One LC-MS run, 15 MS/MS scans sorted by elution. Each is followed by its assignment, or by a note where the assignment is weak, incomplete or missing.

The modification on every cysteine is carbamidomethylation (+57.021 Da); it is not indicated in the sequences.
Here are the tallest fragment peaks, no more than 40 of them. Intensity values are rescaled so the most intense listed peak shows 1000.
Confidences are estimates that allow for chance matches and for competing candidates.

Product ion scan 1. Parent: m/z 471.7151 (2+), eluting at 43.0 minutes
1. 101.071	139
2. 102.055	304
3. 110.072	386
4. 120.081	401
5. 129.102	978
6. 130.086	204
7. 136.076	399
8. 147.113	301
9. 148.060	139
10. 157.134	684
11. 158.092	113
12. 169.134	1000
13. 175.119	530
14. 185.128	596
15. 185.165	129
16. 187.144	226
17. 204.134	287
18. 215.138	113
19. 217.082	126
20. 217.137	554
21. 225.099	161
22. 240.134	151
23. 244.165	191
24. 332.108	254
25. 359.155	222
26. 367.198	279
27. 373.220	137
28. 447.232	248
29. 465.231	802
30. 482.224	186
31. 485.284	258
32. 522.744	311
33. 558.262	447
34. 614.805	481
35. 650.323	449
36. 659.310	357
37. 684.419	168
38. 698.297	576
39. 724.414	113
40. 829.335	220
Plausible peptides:
1) LMSEDYGK, 0.98
Peak labels: y1 = 147.113, y2 = 204.134, y3 = 367.198, y4 = 482.224, y6 = 698.297, y7 = 829.335, y1-H2O = 129.102, y1-NH3 = 130.086, a2 = 217.137, internal SED = 332.108, immonium E = 102.055, immonium Y = 136.076

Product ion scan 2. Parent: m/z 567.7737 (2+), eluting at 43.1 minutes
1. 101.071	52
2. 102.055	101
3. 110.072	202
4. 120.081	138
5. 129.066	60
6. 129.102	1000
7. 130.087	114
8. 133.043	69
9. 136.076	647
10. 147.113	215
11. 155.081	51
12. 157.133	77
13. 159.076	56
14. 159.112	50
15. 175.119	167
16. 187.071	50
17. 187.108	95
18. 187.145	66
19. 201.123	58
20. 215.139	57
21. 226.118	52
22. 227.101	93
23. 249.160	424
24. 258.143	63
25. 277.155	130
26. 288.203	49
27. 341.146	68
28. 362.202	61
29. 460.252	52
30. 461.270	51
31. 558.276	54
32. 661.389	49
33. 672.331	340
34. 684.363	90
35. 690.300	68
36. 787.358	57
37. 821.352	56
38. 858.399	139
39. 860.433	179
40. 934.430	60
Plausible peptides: no reliable match

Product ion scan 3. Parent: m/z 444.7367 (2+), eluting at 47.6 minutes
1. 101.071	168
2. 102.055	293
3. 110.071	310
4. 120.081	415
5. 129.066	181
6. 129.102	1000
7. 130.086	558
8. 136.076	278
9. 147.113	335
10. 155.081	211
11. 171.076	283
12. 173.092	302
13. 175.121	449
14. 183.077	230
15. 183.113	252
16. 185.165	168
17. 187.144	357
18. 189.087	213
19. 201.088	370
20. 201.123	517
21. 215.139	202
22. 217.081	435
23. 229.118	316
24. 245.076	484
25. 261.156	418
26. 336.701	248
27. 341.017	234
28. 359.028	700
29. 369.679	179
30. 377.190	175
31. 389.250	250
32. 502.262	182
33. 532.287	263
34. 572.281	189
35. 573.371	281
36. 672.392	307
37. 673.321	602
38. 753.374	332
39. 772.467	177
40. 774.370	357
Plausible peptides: no peptide assigned

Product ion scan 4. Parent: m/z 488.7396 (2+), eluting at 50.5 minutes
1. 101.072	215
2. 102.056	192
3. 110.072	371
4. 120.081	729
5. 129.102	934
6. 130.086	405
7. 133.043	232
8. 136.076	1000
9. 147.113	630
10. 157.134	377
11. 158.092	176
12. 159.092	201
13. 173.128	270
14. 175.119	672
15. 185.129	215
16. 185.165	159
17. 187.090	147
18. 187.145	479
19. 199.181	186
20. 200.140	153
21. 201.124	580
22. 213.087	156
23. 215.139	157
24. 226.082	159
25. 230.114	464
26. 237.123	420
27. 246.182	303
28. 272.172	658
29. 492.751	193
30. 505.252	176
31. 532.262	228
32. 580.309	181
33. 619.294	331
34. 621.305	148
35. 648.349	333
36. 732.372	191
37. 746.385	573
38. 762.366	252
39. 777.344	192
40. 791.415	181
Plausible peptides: none found

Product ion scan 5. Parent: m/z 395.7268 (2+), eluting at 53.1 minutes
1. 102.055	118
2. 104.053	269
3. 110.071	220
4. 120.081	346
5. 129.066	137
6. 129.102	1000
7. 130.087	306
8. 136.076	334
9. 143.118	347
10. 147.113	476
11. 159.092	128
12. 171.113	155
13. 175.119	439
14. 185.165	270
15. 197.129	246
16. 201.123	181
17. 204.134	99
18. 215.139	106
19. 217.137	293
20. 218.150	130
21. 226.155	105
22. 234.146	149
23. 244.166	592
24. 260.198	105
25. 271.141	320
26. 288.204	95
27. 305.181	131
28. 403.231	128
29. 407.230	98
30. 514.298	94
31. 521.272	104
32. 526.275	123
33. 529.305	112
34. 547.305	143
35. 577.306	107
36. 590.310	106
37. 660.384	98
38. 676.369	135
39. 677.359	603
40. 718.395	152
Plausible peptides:
1) LGVNYPK, 0.95
Peak labels: y1 = 147.113, y2 = 244.166, y3 = 407.230, y4 = 521.272, y6 = 677.359, b2 = 171.113, y1-H2O = 129.102, y1-NH3 = 130.087, y2-H2O = 226.155, a2 = 143.118, internal GVN = 271.141, immonium Y = 136.076

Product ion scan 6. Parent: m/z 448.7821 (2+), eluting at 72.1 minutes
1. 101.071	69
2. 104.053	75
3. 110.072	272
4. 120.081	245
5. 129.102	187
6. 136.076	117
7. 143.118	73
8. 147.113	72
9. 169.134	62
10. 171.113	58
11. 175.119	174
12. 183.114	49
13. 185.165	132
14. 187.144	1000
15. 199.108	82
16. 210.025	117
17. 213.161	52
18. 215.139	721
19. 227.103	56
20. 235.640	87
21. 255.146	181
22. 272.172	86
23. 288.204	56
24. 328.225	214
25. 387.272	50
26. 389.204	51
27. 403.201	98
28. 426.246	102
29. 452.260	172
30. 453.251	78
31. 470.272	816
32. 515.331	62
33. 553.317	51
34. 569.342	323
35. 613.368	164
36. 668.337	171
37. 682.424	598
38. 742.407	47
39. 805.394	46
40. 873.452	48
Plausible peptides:
1) TLLVPTPR, 0.80
Peak labels: y1 = 175.119, y2 = 272.172, y4 = 470.272, y4++ = 235.640, y5 = 569.342, y6 = 682.424, b2 = 215.139, b3 = 328.225, y2-NH3 = 255.146, y4-H2O = 452.260, a2 = 187.144, internal PT-CO = 171.113, internal LV-CO = 185.165, internal PT = 199.108, internal LV = 213.161

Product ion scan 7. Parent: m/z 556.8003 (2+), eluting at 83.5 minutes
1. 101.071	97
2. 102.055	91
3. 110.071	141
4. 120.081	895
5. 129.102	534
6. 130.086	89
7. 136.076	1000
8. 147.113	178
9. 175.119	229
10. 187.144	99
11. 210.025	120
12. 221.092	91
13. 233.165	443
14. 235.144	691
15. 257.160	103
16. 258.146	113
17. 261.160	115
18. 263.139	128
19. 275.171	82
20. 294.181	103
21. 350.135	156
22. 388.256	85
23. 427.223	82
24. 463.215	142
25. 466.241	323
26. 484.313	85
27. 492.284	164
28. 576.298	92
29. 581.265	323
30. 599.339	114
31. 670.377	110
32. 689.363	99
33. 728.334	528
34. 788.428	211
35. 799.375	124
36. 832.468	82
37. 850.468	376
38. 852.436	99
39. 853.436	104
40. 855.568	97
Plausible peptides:
1) YVGYELLQK, 0.80
Peak labels: y1 = 147.113, y2 = 275.171, y3 = 388.256, y7 = 850.468, b2 = 263.139, y1-H2O = 129.102, y1-NH3 = 130.086, y2-H2O = 257.160, y2-NH3 = 258.146, y4-NH3 = 484.313, a2 = 235.144, internal GYE = 350.135, immonium Q = 101.071, immonium E = 102.055, immonium Y = 136.076
Another precursor seems to contribute: KLEIDANSAFDQYR (3+, m/z 557.28): y1 = 175.119, y3 = 466.241, y4 = 581.265, b5 = 599.339, b6 = 670.377, y5 = 728.334, y6 = 799.375

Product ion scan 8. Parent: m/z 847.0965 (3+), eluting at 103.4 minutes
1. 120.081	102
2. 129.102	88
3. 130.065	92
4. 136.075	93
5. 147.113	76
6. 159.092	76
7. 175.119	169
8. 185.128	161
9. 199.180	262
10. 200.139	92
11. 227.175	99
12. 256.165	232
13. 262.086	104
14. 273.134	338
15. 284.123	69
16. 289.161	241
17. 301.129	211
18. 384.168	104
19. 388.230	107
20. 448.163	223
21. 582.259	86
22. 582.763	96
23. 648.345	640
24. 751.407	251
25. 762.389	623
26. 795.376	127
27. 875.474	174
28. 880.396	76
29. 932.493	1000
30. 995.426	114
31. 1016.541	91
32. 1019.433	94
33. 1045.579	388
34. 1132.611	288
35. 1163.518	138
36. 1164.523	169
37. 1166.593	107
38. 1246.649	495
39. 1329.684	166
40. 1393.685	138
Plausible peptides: no reliable match

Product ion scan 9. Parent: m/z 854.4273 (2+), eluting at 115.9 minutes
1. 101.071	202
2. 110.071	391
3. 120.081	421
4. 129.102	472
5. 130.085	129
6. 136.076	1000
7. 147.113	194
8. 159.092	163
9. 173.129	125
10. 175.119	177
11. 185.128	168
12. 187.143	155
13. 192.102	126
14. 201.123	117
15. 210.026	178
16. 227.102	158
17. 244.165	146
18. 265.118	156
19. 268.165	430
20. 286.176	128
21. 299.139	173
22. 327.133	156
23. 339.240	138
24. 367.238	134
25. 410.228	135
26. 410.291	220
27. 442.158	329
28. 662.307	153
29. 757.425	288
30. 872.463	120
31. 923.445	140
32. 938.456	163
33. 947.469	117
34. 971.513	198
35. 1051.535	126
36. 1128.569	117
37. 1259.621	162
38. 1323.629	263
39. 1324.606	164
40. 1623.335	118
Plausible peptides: no peptide assigned

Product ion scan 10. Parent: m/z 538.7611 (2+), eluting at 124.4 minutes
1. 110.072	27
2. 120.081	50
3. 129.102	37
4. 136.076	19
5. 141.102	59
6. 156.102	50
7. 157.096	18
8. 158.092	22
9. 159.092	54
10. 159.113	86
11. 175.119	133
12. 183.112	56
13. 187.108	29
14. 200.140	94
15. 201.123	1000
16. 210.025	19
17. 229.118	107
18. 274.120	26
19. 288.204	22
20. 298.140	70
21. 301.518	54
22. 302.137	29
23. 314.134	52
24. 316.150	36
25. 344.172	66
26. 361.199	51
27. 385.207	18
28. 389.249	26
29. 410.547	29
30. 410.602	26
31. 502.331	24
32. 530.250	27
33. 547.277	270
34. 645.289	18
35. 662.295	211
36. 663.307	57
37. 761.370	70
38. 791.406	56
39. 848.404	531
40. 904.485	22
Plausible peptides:
1) DISVDWWR, 0.95
Peak labels: y1 = 175.119, y2 = 361.199, y3 = 547.277, y5 = 761.370, y6 = 848.404, b2 = 229.118, b3 = 316.150, b5 = 530.250, y1-NH3 = 158.092, y2-NH3 = 344.172, b3-H2O = 298.140, a2 = 201.123, internal SV-CO = 159.113, internal SV = 187.108, internal SVD = 302.137, immonium W = 159.092

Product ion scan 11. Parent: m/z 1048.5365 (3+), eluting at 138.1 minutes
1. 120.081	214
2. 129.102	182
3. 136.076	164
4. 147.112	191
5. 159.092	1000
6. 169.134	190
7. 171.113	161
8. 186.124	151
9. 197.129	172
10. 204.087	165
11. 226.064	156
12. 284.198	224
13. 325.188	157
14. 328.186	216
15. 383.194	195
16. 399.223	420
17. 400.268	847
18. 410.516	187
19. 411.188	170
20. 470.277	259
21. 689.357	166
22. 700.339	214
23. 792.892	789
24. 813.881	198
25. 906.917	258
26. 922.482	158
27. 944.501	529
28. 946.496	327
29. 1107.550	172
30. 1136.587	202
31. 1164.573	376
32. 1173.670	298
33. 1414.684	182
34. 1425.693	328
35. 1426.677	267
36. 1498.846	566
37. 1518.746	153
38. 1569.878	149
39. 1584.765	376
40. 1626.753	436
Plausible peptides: none found

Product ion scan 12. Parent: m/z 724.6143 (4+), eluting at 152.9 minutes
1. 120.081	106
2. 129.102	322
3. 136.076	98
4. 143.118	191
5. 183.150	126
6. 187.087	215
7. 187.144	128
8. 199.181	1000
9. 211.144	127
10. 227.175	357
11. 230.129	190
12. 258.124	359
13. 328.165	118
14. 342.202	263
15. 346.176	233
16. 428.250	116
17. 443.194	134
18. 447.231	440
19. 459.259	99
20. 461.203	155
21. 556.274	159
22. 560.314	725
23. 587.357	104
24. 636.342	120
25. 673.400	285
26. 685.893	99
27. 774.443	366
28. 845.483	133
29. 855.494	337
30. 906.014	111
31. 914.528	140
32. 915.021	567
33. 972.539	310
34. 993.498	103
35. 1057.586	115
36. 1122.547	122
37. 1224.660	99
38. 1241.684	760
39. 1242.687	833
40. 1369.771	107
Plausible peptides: unassigned
Some peaks fit a peptide that may have been co-isolated: IIDPFTLKPLDAATILSNAR (3+, m/z 723.75): b2 = 227.175, b3 = 342.202, y4 = 447.231, y5 = 560.314, y6 = 673.400, y7 = 774.443, y8 = 845.483, y12 = 1241.684, y13 = 1369.771

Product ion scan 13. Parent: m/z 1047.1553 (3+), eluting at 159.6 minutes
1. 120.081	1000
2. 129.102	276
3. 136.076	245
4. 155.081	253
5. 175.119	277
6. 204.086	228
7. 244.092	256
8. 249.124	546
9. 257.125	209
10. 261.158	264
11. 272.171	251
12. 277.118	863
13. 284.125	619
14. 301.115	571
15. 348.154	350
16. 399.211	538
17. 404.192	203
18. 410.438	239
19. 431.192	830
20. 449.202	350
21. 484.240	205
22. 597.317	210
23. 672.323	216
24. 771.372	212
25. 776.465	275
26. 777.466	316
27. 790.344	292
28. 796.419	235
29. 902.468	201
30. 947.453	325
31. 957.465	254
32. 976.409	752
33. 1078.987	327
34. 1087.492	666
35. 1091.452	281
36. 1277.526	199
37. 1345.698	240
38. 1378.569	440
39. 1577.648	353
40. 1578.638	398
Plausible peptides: not identified

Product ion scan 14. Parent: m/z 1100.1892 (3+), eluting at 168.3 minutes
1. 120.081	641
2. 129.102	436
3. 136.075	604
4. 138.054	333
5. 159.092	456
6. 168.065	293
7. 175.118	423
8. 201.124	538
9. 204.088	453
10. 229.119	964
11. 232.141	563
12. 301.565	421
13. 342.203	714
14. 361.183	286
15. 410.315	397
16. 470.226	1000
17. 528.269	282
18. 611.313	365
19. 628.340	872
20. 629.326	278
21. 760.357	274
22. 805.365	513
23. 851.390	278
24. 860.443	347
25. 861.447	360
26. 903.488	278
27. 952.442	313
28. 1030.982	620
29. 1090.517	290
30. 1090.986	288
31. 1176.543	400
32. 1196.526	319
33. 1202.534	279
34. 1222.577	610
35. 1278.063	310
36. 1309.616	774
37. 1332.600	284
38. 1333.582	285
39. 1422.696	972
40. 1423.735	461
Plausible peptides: not identified

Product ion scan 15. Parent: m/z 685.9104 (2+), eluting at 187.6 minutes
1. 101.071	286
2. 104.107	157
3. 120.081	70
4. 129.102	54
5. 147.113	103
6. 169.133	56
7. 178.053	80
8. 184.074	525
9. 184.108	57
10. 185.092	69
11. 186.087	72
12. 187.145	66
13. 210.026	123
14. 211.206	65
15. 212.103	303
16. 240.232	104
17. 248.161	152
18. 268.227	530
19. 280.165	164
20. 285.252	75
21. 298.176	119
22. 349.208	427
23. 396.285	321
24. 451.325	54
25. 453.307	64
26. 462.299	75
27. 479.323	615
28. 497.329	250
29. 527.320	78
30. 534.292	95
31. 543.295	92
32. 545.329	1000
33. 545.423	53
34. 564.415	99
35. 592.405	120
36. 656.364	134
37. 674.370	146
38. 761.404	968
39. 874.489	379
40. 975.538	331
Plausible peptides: no confident match

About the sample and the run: The biological material was derived from Dreissena rostriformis bugensis. Digestive gland lysed in urea/thiourea/CHAPS buffer, sonicated, reduced, alkylated and trypsin-digested in solution; nano-LC on PepMap C18 (50 cm) with 170 min gradient; Q Exactive HF-X data-dependent acquisition, top 15. Recorded for this sample: material: digestive gland. Proteins were cut into peptides with trypsin. Mass spectrometer used: Q Exactive HF-X.